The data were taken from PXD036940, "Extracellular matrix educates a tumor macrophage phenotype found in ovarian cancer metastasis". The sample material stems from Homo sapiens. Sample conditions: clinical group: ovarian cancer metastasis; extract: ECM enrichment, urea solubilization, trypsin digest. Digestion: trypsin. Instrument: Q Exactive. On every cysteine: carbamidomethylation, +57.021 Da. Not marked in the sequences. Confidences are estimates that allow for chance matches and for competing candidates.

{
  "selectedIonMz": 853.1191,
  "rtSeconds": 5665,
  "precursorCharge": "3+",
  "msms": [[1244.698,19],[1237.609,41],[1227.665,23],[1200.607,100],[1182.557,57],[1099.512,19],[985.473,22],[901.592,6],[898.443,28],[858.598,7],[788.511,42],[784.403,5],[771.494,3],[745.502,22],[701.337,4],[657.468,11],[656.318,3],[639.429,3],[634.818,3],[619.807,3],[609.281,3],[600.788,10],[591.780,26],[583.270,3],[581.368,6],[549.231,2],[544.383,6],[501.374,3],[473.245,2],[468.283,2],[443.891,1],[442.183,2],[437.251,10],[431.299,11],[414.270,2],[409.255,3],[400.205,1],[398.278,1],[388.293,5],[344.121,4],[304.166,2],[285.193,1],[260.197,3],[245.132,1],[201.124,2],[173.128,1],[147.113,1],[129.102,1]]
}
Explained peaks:
m/z 147.11: y1+
m/z 260.20: y2+
m/z 431.30: y3+
m/z 544.38: y4+
m/z 657.47: y5+
m/z 788.51: y6+
m/z 901.59: y7+
m/z 1244.70: y10+
m/z 201.12: b2+
m/z 437.25: b4+
m/z 784.40: b7+
m/z 898.44: b8+
m/z 985.47: b9+
m/z 1099.51: b10+
m/z 600.79: b11++
m/z 129.10: y1-H2O+
m/z 414.27: y3-NH3+
m/z 1227.67: y10-NH3+
m/z 1182.56: b11-H2O+
m/z 591.78: b11-H2O++
m/z 173.13: a2+
m/z 409.26: a4+
m/z 245.13: internal IM
m/z 285.19: internal IK(+43.01)
m/z 344.12: internal NND
m/z 398.28: internal LIK(+43.01)
m/z 473.25: internal DIML
m/z 549.23: internal PSYNS
Proposed peptide: SIVHPSYNSNTLNNDIMLIK(+43.01)LK
Probability: 0.90
Formula: C112H185N31O35S | Error: -0.6 ppm | Protein: Serine protease 1 (PRSS1, P00760) | Protein positions: 93-114 | Taxon: Bos taurus